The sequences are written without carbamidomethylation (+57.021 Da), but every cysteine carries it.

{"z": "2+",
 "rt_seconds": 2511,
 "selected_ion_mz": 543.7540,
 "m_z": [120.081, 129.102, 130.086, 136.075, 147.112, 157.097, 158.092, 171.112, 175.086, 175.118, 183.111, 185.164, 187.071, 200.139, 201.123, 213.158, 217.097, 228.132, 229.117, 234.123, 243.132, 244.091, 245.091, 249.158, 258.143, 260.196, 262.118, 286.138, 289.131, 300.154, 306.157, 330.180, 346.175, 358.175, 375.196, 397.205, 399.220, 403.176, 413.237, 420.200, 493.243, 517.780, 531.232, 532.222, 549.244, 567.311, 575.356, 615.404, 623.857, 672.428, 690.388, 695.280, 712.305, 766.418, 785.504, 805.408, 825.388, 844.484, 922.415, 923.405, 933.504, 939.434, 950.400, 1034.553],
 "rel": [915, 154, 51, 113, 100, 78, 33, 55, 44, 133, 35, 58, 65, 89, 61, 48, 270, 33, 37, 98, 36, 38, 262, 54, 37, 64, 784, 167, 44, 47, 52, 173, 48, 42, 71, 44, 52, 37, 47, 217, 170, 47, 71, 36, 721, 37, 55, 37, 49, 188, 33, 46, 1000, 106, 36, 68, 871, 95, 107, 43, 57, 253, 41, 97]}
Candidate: FNLYENMR
How sure: firm
Theoretical neutral mass: 1085.4964 Da; Mass error: -2.7 ppm; Matched intensity: 66%; Cleavages seen: 7 of 7; Protein: Dihydropyrimidinase-related protein 5 (DPYSL5, Q9BPU6); Position in protein: 424-431; Species: Homo sapiens; Observed mass: 1085.493 Da; Residues whose order the peaks leave open: none
Assignments:
- y5, 712.305
- F immonium, 120.081
- y6, 825.388
- b2, 262.118
- y4, 549.244
- b2-NH3, 245.091
- y7, 939.434
- y3, 420.200
- y1, 175.118
- Y immonium, 136.075
- y7-NH3, 922.415
- a2, 234.123
- internal-NL-CO, 200.139
- y4-H2O, 531.232
- y2, 306.157
- y5-NH3, 695.280
- y2-NH3, 289.131
- b3-NH3, 358.175
- internal-EN, 244.091
- y3-NH3, 403.176
- y4-NH3, 532.222
- internal-NL, 228.132
- y1-NH3, 158.092

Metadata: The material is from Homo sapiens. For these spectra the fragmentation method was HCD.